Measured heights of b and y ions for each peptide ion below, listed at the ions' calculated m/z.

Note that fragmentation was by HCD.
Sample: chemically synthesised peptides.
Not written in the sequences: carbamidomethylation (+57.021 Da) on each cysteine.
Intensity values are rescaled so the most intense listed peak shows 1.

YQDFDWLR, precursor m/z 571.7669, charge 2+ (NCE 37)
```text
175.119  0.487 y(1)
288.203  0.171 y(2)
292.129  0.157 b(2)
368.692  0.007 y(5)^2
407.156  0.067 b(3)
474.282  0.980 y(3)
589.309  0.251 y(4)
736.378  0.573 y(5)
851.405  1.000 y(6)
979.463  0.161 y(7)
```

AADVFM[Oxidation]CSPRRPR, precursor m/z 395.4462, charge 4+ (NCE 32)
```text
143.081  0.670 b(2)
175.119  0.253 y(1)
258.108  0.218 b(3)
272.172  0.274 y(2)
341.217  0.137 y(5)^2
359.180  0.030 y(8)^3
384.733  0.171 y(6)^2
408.203  0.338 y(9)^3
428.273  0.040 y(3)
441.225  0.096 y(10)^3
464.748  0.648 y(7)^2
479.568  0.027 y(11)^3
503.247  0.042 y(12)^3
538.266  0.516 y(8)^2
611.800  1.000 y(9)^2
661.334  0.080 y(10)^2
718.848  0.056 y(11)^2
```

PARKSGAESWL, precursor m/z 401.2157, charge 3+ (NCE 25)
```text
132.102  0.666 y(1)
169.097  0.027 b(2)
270.666  0.005 b(5)^2
318.181  0.024 y(2)
325.198  0.012 b(3)
334.696  0.026 b(7)^2
399.217  0.124 b(8)^2
442.733  0.555 b(9)^2
453.293  0.009 b(4)
535.773  1.000 b(10)^2
540.325  0.011 b(5)
597.347  0.016 b(6)
668.384  0.040 b(7)
797.426  0.095 b(8)
884.458  0.073 b(9)
```

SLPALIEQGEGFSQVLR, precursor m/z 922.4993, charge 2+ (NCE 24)
```text
175.119  0.036 y(1)
201.123  0.015 b(2)
288.203  0.040 y(2)
298.176  0.019 b(3)
369.213  0.060 b(4)
387.271  0.025 y(3)
482.297  0.110 b(5)
515.330  0.027 y(4)
560.791  0.002 y(10)^2
595.381  0.065 b(6)
602.362  0.069 y(5)
625.312  0.002 y(11)^2
681.854  0.003 y(12)^2
724.424  0.033 b(7)
738.396  0.017 y(13)^2
749.430  0.024 y(6)
773.915  0.002 y(14)^2
806.452  0.103 y(7)
822.441  1.000 y(15)^2
852.483  0.031 b(8)
878.983  0.009 y(16)^2
909.504  0.016 b(9)
935.495  0.046 y(8)
992.516  0.193 y(9)
1038.547  0.018 b(10)
1095.568  0.010 b(11)
1120.575  0.131 y(10)
1242.636  0.015 b(12)
1249.617  0.263 y(11)
1329.668  0.007 b(13)
1362.701  0.158 y(12)
1457.727  0.005 b(14)
1475.785  0.043 y(13)
1546.822  0.017 y(14)
1556.796  0.010 b(15)
1643.875  0.021 y(15)
1669.880  0.005 b(16)
```

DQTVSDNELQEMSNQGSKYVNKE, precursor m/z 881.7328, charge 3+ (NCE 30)
```text
148.060  0.113 y(1)
244.093  1.000 b(2)
276.155  0.175 y(2)
345.140  0.392 b(3)
390.198  0.312 y(3)
444.209  0.053 b(4)
489.267  0.116 y(4)
531.241  0.028 b(5)
652.330  0.078 y(5)
757.351  0.062 y(13)^2
780.425  0.051 y(6)
821.380  0.053 y(14)^2
867.457  0.034 y(7)
877.923  0.138 y(15)^2
924.479  0.134 y(8)
942.444  0.072 y(16)^2
999.465  0.124 y(17)^2
1052.537  0.086 y(9)
1056.979  0.091 y(18)^2
1100.495  0.579 y(19)^2
1150.029  0.250 y(20)^2
1166.580  0.105 y(10)
1200.553  0.255 y(21)^2
1253.612  0.138 y(11)
1384.653  0.106 y(12)
1513.695  0.087 y(13)
1641.754  0.055 y(14)
```

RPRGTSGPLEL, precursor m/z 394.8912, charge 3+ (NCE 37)
```text
132.102  0.475 y(1)
205.635  0.011 b(3)^2
234.146  0.004 b(4)^2
254.161  0.021 b(2)
261.145  0.006 y(2)
284.669  0.010 b(5)^2
328.185  0.046 b(6)^2
356.696  1.000 b(7)^2
405.222  0.719 b(8)^2
410.262  0.007 b(3)
461.764  0.213 b(9)^2
526.286  0.100 b(10)^2
568.331  0.005 b(5)
655.363  0.008 b(6)
712.385  0.122 b(7)
809.438  0.031 b(8)
922.522  0.014 b(9)
```

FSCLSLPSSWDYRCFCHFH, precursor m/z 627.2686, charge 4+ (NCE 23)
```text
147.406  0.001 y(3)^3
156.077  0.073 y(1)
235.108  0.064 b(2)
303.145  0.029 y(2)
374.155  0.003 y(5)^2
395.138  0.073 b(3)
440.204  0.011 y(3)
508.222  0.048 b(4)
509.873  0.019 y(10)^3
532.221  0.011 y(7)^2
538.884  0.031 y(11)^3
595.254  0.137 b(5)
600.235  1.000 y(4)
600.245  1.000 y(13)^3
613.753  0.192 y(8)^2
637.940  0.047 y(14)^3
666.951  0.003 y(15)^3
671.266  0.106 y(9)^2
704.645  0.007 y(16)^3
708.339  0.093 b(6)
735.310  0.007 b(17)^3
747.303  0.005 y(5)
757.989  0.030 y(17)^3
764.306  0.132 y(10)^2
787.000  0.005 y(18)^3
807.822  0.184 y(11)^2
851.338  0.293 y(12)^2
899.864  0.731 y(13)^2
907.334  0.004 y(6)
956.406  0.027 y(14)^2
979.455  0.004 b(9)
999.922  0.079 y(15)^2
1056.464  0.017 y(16)^2
1063.435  0.004 y(7)
1226.498  0.011 y(8)
```

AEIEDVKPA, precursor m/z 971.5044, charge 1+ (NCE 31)
```text
187.108  0.316 y(2)
201.087  0.367 b(2)
314.171  0.344 b(3)
315.203  0.454 y(3)
443.214  0.165 b(4)
558.241  1.000 b(5)
657.309  0.295 b(6)
```

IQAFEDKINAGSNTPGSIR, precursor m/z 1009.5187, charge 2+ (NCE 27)
```text
175.119  0.218 y(1)
242.150  0.327 b(2)
313.187  0.384 b(3)
432.257  0.094 y(4)
460.255  0.117 b(4)
529.309  0.556 y(5)
589.298  0.119 b(5)
630.357  0.111 y(6)
657.860  0.118 y(13)^2
704.325  0.187 b(6)
715.373  0.060 y(14)^2
744.400  0.049 y(7)
779.895  0.112 y(15)^2
831.432  0.101 y(8)
832.420  0.240 b(7)
853.429  0.221 y(16)^2
888.453  0.613 y(9)
888.947  0.555 y(17)^2
945.504  0.483 b(8)
952.977  0.147 y(18)^2
959.490  0.380 y(10)
1059.547  0.182 b(9)
1073.533  1.000 y(11)
1130.584  0.231 b(10)
1186.617  0.556 y(12)
1187.605  0.313 b(11)
1274.638  0.047 b(12)
1314.712  0.290 y(13)
1429.739  0.242 y(14)
1489.728  0.174 b(14)
1558.782  0.148 y(15)
1705.850  0.099 y(16)
1776.887  0.110 y(17)
```

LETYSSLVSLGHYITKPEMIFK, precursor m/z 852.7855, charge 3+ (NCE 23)
```text
147.113  0.062 y(1)
243.134  0.321 b(2)
294.181  0.024 y(2)
344.182  0.110 b(3)
553.818  0.045 y(9)^2
732.389  0.135 y(12)^2
788.931  0.076 y(13)^2
832.447  0.204 y(14)^2
832.930  0.221 b(15)^2
881.982  0.300 y(15)^2
938.524  0.153 y(16)^2
982.040  0.274 y(17)^2
993.544  0.054 y(8)
1025.556  0.574 y(18)^2
1107.087  0.332 y(19)^2
1157.611  1.000 y(20)^2
1222.133  0.108 y(21)^2
1287.658  0.048 b(12)
```

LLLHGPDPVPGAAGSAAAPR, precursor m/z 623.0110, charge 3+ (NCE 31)
```text
172.108  0.012 y(3)^2
175.119  0.050 y(1)
227.175  0.081 b(2)
272.172  0.058 y(2)
315.172  0.013 y(7)^2
343.209  0.066 y(3)
373.713  0.029 b(7)^2
414.246  0.151 y(4)
422.240  0.087 b(8)^2
463.246  1.000 y(11)^2
471.774  0.034 b(9)^2
477.318  0.063 b(4)
485.283  0.130 y(5)
534.340  0.063 b(5)
548.811  0.019 b(11)^2
572.315  0.143 y(6)
584.330  0.026 b(12)^2
629.337  0.433 y(7)
700.374  0.232 y(8)
746.420  0.231 b(7)
771.411  0.107 y(9)
798.431  0.021 b(18)^2
828.432  0.226 y(10)
843.472  0.124 b(8)
925.485  0.540 y(11)
942.541  0.604 b(9)
1167.652  0.020 b(12)
```

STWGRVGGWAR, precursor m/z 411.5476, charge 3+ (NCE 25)
```text
175.119  0.014 y(1)
189.087  0.083 b(2)
216.621  0.001 y(3)^2
245.132  0.001 y(4)^2
246.156  0.007 y(2)
273.643  0.001 y(5)^2
294.648  0.001 b(5)^2
323.177  0.001 y(6)^2
344.182  0.001 b(6)^2
375.166  0.001 b(3)
401.228  0.006 y(7)^2
429.738  0.286 y(8)^2
432.235  0.003 y(3)
489.257  0.006 y(4)
522.778  1.000 y(9)^2
529.762  0.001 b(10)^2
546.278  0.015 y(5)
573.302  0.048 y(10)^2
588.289  0.002 b(5)
645.347  0.010 y(6)
687.357  0.001 b(6)
744.379  0.001 b(7)
801.400  0.001 b(8)
```